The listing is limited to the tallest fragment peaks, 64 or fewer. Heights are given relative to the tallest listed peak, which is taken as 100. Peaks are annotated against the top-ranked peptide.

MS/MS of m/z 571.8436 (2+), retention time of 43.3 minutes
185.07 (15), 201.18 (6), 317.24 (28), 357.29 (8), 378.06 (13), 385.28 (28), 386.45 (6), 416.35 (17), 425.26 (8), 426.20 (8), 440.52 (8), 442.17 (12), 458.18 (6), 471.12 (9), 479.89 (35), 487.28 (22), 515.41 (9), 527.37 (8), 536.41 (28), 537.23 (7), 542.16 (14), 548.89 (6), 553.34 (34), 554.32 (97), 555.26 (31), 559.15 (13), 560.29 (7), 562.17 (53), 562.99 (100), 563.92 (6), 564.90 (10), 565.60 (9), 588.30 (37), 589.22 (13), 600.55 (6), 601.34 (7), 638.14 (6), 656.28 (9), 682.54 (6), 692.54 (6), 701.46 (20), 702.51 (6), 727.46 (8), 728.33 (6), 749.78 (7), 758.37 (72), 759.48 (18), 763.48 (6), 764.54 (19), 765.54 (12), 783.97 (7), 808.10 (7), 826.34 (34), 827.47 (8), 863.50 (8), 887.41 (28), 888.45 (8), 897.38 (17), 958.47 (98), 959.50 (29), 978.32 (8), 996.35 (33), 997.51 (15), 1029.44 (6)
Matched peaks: b2 = 185.07, y3 = 317.24, a4 = 357.29, b4 = 385.28, b4 M+1 = 386.45, y4 = 416.35, b5 = 442.17, y10++ = 479.89, y5 = 487.28, y11++ = 515.41, p-H2O++ = 562.99, y6 = 588.30, y6 M+1 = 589.22, b7 = 656.28, y7 = 701.46, y7 M+1 = 702.51, b8 = 727.46, y8 = 758.37, y8 M+1 = 759.48, b9 = 826.34, b9 M+1 = 827.47, y9 = 887.41, y9 M+1 = 888.45, b10 = 897.38, y10 = 958.47, y10 M+1 = 959.50, b11 = 996.35, b11 M+1 = 997.51, y11 = 1029.44
Assignment: IAAEGLTAVAVK
P(correct): 99%
Alternative assignments: none found
Mods: none; Formula: C51H91N13O16; Calculated monoisotopic mass: 1141.6707 Da; Intensity explained: 60%; Backbone bonds with an ion: 11 of 11; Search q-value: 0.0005; Source protein: Elongation factor Ts (tsf, A0A1M5YT49); Organism: Butyrivibrio fibrisolvens; Observed mass: 1141.673 Da; Order taken from the database: none

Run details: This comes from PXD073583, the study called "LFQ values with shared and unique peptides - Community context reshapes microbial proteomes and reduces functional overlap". Cleaved with trypsin. Peptide fragmentation: CID. Expect fragment mass errors of up to 0.5 m/z.